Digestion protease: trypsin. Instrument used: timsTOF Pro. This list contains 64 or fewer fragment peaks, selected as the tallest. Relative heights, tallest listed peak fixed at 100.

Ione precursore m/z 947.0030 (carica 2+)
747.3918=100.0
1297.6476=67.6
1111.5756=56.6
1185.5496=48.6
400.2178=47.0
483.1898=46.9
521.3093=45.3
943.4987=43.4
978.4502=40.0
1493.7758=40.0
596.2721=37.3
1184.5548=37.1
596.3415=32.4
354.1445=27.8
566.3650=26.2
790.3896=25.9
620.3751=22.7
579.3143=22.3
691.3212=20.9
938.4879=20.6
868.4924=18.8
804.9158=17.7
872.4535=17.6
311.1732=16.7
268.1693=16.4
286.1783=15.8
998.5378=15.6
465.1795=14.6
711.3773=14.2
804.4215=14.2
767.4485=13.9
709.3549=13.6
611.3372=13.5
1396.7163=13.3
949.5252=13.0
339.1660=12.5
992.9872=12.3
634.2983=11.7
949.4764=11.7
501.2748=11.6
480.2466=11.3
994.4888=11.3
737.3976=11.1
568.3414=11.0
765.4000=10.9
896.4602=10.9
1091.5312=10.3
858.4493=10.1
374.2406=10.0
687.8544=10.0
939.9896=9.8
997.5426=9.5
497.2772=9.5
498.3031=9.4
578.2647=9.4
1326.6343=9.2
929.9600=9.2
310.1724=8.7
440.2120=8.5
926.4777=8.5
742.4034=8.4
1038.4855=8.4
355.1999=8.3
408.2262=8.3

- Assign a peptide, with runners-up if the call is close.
  ATLNPVWNETFVFNLK
ID confidence: 0.99

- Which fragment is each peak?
  374.2406: y3 +NLK; 521.3093: y4 +F; 620.3751: y5 +V; 767.4485: y6 +F; 868.4924: y7 +T; 997.5426: y8 +E; 1111.5756: y9 +N; 1297.6476: y10 +W; 1396.7163: y11 +V; 1493.7758: y12 +P; 747.3918: y12++; 804.4215: y13++ +N; 286.1783: b3 +ATL; 400.2178: b4 +N; 497.2772: b5 +P; 596.3415: b6 +V; 896.4602: b8 +WN; 268.1693: b3-H2O; 480.2466: b5-NH3; 579.3143: b6-NH3; 765.4000: b7-NH3; 568.3414: a6; 938.4879: precursor-NH3++; 311.1732: internal NPV; 804.9158: y13++ iso1

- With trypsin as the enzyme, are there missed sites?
  Zero missed sites.

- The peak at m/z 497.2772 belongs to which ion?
  m/z 497.2772 is labelled b5, which refers to the first 5 residues (ATLNP), charge 1+.

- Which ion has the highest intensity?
  At m/z 747.3918: y12++, corresponding to the last 12 residues (PVWNETFVFNLK), charge 2+.

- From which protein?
  Protein kinase C gamma type (PRKCG, P05129), residues 217 to 232.